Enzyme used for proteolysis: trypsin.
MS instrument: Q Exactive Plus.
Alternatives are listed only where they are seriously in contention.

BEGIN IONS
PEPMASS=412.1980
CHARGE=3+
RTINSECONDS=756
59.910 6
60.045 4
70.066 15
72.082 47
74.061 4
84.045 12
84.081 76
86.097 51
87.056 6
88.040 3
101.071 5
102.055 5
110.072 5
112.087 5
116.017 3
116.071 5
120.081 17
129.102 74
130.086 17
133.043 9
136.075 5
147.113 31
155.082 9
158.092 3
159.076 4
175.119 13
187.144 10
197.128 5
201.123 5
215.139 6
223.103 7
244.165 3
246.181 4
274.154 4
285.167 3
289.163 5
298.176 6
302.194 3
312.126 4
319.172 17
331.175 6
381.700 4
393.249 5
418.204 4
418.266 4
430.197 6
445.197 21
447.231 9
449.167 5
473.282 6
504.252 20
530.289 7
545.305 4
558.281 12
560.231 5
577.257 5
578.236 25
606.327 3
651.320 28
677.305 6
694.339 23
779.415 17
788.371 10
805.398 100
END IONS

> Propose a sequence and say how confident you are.
RQC(cam)LVC(cam)NER
Match probability: 99%

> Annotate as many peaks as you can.
86.097 is L/I immonium | 72.082 is V immonium | 578.236 is y4+ | 445.197 is b3+ | 175.119 is y1+ | 558.281 is b4+ | 84.045 is E-H2O immonium | 133.043 is C(cam) immonium | 223.103 is b3++ | 530.289 is a4+ | 677.305 is y5+ | 87.056 is N immonium | 112.087 is R-NH3 immonium | 102.055 is E immonium | 101.071 is Q immonium | 418.204 is y3+ | 285.167 is b2+ | 158.092 is y1-NH3+

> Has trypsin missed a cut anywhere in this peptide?
missed=1; after R1.

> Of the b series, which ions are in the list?
b2, b3 and b4.

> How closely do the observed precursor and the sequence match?
With a calculated m/z of 412.1975, the error comes to +1.2 ppm.

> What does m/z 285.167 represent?
At m/z 285.167: b2+, corresponding to the first 2 residues (RQ), charge 1+.